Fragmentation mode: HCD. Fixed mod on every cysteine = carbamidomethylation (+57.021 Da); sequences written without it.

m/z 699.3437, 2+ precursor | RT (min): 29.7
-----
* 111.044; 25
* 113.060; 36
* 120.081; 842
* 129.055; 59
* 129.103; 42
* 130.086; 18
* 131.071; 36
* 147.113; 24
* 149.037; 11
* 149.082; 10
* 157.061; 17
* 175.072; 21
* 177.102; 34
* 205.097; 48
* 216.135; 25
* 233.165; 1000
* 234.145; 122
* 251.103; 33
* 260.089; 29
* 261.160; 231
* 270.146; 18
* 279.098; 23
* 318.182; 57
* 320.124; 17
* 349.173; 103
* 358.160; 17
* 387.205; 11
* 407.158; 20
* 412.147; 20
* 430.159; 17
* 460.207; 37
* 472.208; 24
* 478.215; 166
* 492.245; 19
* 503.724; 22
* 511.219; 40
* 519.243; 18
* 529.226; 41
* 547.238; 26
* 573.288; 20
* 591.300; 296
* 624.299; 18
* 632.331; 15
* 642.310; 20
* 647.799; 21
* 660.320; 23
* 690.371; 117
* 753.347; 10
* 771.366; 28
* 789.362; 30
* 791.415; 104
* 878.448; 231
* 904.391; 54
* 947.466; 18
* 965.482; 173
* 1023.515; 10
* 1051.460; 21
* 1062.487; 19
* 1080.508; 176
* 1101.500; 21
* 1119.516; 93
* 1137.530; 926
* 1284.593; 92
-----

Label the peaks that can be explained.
{"y1": 147.113, "y2": 234.145, "y3": 349.173, "y4": 478.215, "y5": 591.300, "y6": 690.371, "y7": 791.415, "y8": 878.448, "y9": 965.482, "y10": 1080.508, "y11": 1137.530, "y12": 1284.593, "b2": 261.160, "b3": 318.182, "y1-H2O": 129.103, "y1-NH3": 130.086, "y2-H2O": 216.135, "y4-H2O": 460.207, "y5-H2O": 573.288, "y7-H2O 2+": 387.205, "y9-H2O": 947.466, "y11-H2O": 1119.516, "a2": 233.165, "internal SS-H2O": 157.061, "internal SS": 175.072, "internal FG-CO": 177.102, "internal FG": 205.097, "internal GN(+0.98)S": 260.089, "internal FGN(+0.98)": 320.124, "internal LED": 358.160, "internal FGN(+0.98)S": 407.158, "Imm-F": 120.081}

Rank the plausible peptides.
1) LFGN(+0.98)SSTVLEDSK, firm, 99%

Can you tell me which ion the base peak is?
The ion observed at m/z 233.165 is a2. It represents the first 2 residues (LF), charge 1+, minus CO.